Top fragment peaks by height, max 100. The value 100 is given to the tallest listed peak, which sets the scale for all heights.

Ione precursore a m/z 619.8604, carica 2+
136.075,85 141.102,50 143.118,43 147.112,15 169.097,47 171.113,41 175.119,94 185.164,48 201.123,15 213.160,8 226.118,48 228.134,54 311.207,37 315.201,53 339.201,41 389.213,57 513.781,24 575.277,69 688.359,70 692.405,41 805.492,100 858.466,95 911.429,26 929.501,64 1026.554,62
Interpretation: VLPAGLIADVDR
Posterior probability: 99%
Runners-up: none found
Modified residues: none
Calculated monoisotopic mass: 1237.7030 Da
Mass error: +2.6 ppm
Bond coverage: 7 of 11
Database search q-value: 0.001
Precursor neutral mass: 1237.706 Da
Marked peaks: 175.119 [y1] | 389.213 [y3] | 575.277 [y5] | 688.359 [y6] | 858.466 [y8] | 929.501 [y9] | 1026.554 [y10] | 513.781 [y10 2+] | 213.160 [b2] | 185.164 [a2] | 141.102 [internal PA-CO] | 143.118 [internal GL-CO] | 169.097 [internal PA] | 171.113 [internal GL] | 226.118 [internal PAG] | 339.201 [internal LPAG]

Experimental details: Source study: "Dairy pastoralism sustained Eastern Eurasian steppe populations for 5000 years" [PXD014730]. The sample: organism: Homo sapiens (ancient); material: dental calculus; extract: demineralized, SP3 protein extraction. Peptides were generated by digestion with trypsin. Acquired on Q Exactive.